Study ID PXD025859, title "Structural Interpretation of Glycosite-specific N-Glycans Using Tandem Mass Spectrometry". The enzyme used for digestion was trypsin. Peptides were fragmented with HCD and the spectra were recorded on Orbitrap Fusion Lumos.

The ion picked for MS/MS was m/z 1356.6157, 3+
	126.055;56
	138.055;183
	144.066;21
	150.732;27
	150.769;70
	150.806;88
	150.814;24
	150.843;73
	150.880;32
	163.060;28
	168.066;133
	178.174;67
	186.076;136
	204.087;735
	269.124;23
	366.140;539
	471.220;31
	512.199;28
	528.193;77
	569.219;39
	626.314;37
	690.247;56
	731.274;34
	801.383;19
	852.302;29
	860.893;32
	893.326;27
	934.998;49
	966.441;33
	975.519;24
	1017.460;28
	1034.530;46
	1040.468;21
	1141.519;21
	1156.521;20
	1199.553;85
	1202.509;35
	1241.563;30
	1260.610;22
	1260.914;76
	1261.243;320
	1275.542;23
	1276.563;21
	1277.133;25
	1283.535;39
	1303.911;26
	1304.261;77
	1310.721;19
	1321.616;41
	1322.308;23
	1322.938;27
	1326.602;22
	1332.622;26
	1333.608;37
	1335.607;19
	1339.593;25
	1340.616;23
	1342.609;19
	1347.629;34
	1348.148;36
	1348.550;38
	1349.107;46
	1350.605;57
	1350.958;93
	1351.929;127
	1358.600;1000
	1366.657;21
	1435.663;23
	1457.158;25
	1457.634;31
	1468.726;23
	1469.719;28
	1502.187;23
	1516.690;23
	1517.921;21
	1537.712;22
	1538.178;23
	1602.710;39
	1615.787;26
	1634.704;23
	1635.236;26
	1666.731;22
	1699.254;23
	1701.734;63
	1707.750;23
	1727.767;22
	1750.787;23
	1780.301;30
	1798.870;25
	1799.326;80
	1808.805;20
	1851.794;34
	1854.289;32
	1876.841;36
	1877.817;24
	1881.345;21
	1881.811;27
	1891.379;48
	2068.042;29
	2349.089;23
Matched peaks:
  269.124 b3-18
  471.220 b5
  801.383 y7
  966.441 y17^2+
  1156.521 y10
  1241.563 y22^2+
  1261.243 y35^3+
  1326.602 b26-18^2+
  1335.607 b26^2+
  1350.605 p-18^3+
  1350.958 p-17^3+
  1502.187 y27^2+
  1537.712 y28^2+
  1666.731 y30^2+
  1750.787 y32^2+
  1799.326 y33^2+
  1891.379 y35^2+
  2349.089 b23
Top hit: ASQPSPPAQ[Deamidated]EAGYSTLAQSYTPDHPSELPEEPSSPQ[Deamidated]ER, low; or ASQPSPPAQEAGYSTLAQ[Deamidated]SYTPDHPSELPEEPSSPQ[Deamidated]ER, very low
The peaks do not settle the modification site.
Observed mass: 4066.825 Da